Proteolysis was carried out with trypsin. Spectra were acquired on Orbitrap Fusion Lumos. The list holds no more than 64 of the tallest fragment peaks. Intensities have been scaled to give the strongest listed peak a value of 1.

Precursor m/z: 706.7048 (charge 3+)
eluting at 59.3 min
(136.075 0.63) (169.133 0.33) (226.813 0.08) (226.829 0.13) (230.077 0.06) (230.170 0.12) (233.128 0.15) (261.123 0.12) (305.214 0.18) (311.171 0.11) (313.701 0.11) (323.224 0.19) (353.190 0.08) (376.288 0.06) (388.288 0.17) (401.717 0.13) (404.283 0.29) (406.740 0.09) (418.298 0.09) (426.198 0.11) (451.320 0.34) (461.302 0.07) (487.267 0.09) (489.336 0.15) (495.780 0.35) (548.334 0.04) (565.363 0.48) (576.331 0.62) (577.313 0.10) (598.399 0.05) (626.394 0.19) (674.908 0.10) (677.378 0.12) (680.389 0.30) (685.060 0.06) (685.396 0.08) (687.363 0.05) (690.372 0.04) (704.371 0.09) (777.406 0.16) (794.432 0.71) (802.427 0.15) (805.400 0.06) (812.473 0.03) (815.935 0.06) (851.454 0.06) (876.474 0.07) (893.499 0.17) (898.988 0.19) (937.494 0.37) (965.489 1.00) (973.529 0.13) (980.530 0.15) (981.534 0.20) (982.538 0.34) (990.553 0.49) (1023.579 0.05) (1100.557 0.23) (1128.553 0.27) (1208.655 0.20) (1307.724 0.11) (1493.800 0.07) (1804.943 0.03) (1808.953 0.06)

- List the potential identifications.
    [+304.2071]-VGDEPYYPVNDNK[+304.2071] (almost certain)

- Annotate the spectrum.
  136.08 is imm. Y | 230.08 is ND internal | 233.13 is PY-CO internal | 261.12 is PY internal | 305.21 is tag ion | 311.17 is PVN internal | 376.29 is a1 | 404.28 is b1 | 426.20 is PVND internal | 451.32 is y1 | 461.30 is b2 | 487.27 is y6-NH3 2+ | 495.78 is y6 2+ | 548.33 is a3 | 565.36 is y2 | 576.33 is b3 | 577.31 is y7 2+ | 680.39 is y3 | 687.36 is b4-H2O | 777.41 is y4-NH3 | 794.43 is y4 | 802.43 is b5 | 876.47 is y5-NH3 | 893.50 is y5 | 937.49 is a6 | 965.49 is b6 | 973.53 is y6-NH3 | 990.55 is y6 | 1100.56 is a7 | 1128.55 is b7

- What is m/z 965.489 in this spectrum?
  That peak, m/z 965.489, is b6: the first 6 residues (VGDEPY), charge 1+.

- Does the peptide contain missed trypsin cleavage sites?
  No.